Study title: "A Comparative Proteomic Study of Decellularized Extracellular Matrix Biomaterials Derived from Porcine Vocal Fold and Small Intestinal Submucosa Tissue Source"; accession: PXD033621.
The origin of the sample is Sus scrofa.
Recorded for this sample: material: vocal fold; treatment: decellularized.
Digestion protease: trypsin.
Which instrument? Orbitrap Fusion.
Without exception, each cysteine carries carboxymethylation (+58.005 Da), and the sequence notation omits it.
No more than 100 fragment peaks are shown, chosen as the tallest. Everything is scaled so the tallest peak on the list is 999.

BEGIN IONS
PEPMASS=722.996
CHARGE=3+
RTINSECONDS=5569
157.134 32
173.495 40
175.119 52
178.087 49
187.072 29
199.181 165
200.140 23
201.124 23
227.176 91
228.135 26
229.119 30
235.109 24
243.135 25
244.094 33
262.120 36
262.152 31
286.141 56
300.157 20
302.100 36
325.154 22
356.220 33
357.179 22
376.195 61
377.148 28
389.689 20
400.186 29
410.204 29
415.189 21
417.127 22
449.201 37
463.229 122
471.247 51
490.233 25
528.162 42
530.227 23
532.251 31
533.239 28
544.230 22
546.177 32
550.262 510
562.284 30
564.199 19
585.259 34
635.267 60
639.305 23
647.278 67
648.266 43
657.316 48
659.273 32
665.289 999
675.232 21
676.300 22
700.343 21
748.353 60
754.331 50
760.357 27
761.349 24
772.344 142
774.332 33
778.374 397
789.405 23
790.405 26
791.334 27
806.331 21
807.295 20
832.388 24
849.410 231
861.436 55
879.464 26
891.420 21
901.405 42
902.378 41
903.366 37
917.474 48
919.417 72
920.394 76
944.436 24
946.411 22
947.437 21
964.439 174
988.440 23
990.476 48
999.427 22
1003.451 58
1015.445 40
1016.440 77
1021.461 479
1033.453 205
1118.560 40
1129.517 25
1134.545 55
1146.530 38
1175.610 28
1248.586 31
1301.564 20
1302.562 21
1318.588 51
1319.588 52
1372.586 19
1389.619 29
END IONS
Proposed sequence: LLEDGEDFNLGDALDSSNSR
Match probability: 0.99
Close rivals: none found
Bonds covered: 17 of 19 | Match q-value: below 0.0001 | Source protein: Keratin 18 (KRT18, A0A5G2RBD3) | Residues: 382-401
Matched peaks:
| m/z | ion |
|---|---|
| 175.119 | y(1) |
| 187.072 | internal GE |
| 199.181 | a(2) |
| 200.140 | internal NL-28 |
| 201.124 | internal LD-28 |
| 227.176 | b(2) |
| 228.135 | internal NL |
| 229.119 | internal LD |
| 243.135 | internal LE |
| 244.094 | internal GDA |
| 262.120 | internal FN |
| 262.152 | y(2) |
| 286.141 | internal LGD |
| 300.157 | internal DAL |
| 302.100 | internal EDG |
| 356.220 | b(3) |
| 357.179 | internal LGDA |
| 376.195 | y(3) |
| 377.148 | internal DFN |
| 389.689 | y(7)(2+) |
| 400.186 | internal NLGD |
| 417.127 | internal DGED |
| 463.229 | y(4) |
| 471.247 | b(4) |
| 490.233 | internal DFNL |
| 532.251 | y(5)-18 |
| 533.239 | y(5)-17 |
| 550.262 | y(5) |
| 639.305 | b(6)-18 |
| 647.278 | y(6)-18 |
| 648.266 | y(6)-17 |
| 657.316 | b(6) |
| 665.289 | y(6) |
| 754.331 | b(7)-18 |
| 760.357 | y(7)-18 |
| 761.349 | y(7)-17 |
| 772.344 | b(7) |
| 778.374 | y(7) |
| 832.388 | y(8)-17 |
| 849.410 | y(8) |
| 891.420 | a(8) |
| 901.405 | b(8)-18 |
| 919.417 | b(8) |
| 964.439 | y(9) |
| 1003.451 | y(10)-18 |
| 1015.445 | b(9)-18 |
| 1016.440 | b(9)-17 |
| 1021.461 | y(10) |
| 1033.453 | b(9) |
| 1129.517 | b(10)-17 |
| 1134.545 | y(11) |
| 1146.530 | b(10) |
| 1248.586 | y(12) |
| 1301.564 | b(12)-17 |
| 1302.562 | b(12)-17 M+1 |
| 1318.588 | b(12) |
| 1319.588 | b(12) M+1 |
| 1372.586 | b(13)-17 |
| 1389.619 | b(13) |